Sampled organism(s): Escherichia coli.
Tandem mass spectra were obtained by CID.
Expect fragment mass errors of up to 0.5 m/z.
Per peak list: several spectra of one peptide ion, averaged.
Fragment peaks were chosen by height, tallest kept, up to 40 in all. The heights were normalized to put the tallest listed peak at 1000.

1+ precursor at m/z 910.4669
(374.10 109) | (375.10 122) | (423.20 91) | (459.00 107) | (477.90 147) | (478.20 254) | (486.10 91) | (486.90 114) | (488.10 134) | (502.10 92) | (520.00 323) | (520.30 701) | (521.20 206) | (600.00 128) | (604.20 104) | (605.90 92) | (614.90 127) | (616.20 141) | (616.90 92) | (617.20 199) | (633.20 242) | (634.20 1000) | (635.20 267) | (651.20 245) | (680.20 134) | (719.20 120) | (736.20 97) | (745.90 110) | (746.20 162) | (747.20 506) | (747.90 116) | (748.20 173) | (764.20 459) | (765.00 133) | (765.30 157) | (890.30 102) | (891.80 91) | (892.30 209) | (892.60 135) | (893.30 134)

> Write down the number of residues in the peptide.
7 residues long.

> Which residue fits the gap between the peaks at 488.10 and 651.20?
A difference of 163.10 is observed; it matches tyrosine (Y), residue mass 163.06.

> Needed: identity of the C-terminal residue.
That is lysine (K).

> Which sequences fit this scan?
FENPYLK 99%

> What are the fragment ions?
423.20: y3, 520.30: y4, 634.20: y5, 488.10: b4, 651.20: b5, 764.20: b6, 633.20: b5-H2O, 746.20: b6-H2O, 747.20: b6-NH3, 892.30: precursor-H2O, 521.20: y4 M+1, 635.20: y5 M+1

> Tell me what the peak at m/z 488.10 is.
The ion at m/z 488.10 is b4, corresponding to the first 4 residues (FENP), charge 1+.